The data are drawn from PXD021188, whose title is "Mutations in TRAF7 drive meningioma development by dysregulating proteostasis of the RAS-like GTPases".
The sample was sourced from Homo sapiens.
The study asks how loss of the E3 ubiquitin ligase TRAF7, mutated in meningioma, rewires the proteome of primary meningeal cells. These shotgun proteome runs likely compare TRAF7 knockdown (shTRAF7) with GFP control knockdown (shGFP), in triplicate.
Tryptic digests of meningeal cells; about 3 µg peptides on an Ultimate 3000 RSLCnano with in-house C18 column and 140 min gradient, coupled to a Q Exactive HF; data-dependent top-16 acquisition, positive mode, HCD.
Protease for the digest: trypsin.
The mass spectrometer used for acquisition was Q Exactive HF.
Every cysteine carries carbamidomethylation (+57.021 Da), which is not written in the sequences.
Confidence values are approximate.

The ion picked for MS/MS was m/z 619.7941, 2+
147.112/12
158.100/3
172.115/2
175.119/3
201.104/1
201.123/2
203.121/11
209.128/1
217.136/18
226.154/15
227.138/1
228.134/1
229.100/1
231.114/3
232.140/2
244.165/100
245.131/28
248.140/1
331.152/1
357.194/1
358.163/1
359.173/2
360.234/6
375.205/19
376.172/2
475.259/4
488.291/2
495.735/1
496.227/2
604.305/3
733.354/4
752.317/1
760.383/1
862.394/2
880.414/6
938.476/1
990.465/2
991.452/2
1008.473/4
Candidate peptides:
- MVGTKSEAQCK | fairly high, 90%
Backbone bonds with an ion: 4 of 10
Organism: Homo sapiens
Measured neutral mass: 1237.574 Da
Matched peaks: 147.112 = y1, 203.121 = a2, 231.114 = b2, 495.735 = y9-H2O 2+, 496.227 = y9-NH3 2+, 604.305 = b6, 733.354 = b7, 990.465 = y9-H2O, 991.452 = y9-NH3, 1008.473 = y9